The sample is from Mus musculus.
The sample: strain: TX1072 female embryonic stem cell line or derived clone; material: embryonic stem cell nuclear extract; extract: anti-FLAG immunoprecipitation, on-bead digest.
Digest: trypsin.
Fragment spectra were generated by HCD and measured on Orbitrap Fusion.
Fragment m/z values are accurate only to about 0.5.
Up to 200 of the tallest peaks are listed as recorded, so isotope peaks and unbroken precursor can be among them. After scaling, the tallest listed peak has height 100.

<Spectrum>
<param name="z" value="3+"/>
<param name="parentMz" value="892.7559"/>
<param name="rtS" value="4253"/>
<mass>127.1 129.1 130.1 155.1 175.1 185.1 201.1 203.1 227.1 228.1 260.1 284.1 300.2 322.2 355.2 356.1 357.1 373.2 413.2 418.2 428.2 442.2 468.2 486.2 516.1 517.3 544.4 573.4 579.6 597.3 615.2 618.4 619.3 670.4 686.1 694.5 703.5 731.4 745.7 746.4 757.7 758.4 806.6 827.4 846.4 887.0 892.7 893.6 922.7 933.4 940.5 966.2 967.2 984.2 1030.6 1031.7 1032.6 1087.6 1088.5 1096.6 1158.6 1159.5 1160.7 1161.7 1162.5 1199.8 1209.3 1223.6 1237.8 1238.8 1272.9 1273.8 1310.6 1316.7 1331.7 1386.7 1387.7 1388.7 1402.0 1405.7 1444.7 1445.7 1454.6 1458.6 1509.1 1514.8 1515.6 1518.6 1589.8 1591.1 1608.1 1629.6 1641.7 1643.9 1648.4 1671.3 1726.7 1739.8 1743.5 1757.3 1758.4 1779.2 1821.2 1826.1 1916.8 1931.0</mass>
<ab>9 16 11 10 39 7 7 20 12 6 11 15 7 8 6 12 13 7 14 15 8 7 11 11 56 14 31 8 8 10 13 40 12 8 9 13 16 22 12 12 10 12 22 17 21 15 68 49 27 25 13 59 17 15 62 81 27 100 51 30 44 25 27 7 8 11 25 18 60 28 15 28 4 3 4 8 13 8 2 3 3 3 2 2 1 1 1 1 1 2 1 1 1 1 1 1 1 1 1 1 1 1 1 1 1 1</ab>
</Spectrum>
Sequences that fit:
1. MAGPEEMSSLEKDLAGPSDITVQDR (high)
Modified residues: none
Chemical formula: C110H182N30O43S2
Calculated monoisotopic mass: 2675.2418 Da
Precursor error: +1.5 ppm
Bond coverage: 21 of 24
Source protein: Centrosome-associated protein ALMS1 (Alms1, Q8K4E0)
Position in protein: 2514-2538
Species: Mus musculus
Residues whose order the peaks leave open: S9-L10, Q23-R25
Assignments:
- y1 or a2, 175.1
- b2-18, 185.1
- b2, 203.1
- b3, 260.1
- b4, 357.1
- y3, 418.2
- b5-18, 468.2
- b5, 486.2
- y9(2+), 516.1
- y4, 517.3
- y10(2+), 544.4
- b6-18, 597.3
- b6, 615.2
- y5, 618.4
- y5 13C, 619.3
- b13(2+), 703.5
- y6, 731.4
- b7, 746.4
- y14(2+), 757.7
- y22(3+), 806.6
- y7, 846.4
- p-18(3+), 887.0
- y17(2+), 922.7
- y8, 933.4
- y18(2+), 966.2
- y9, 1030.6
- y19(2+), 1031.7
- y10, 1087.6
- y10 13C, 1088.5
- y11, 1158.6
- y11 13C, 1159.5
- y21(2+), 1160.7
- b11, 1162.5
- y22(2+), 1209.3
- y23(2+), 1237.8
- y24(2+), 1272.9
- y13, 1386.7
- b13, 1405.7
- y14, 1514.8
- b14, 1518.6
- b15, 1589.8
- y15, 1643.9
- y18, 1931.0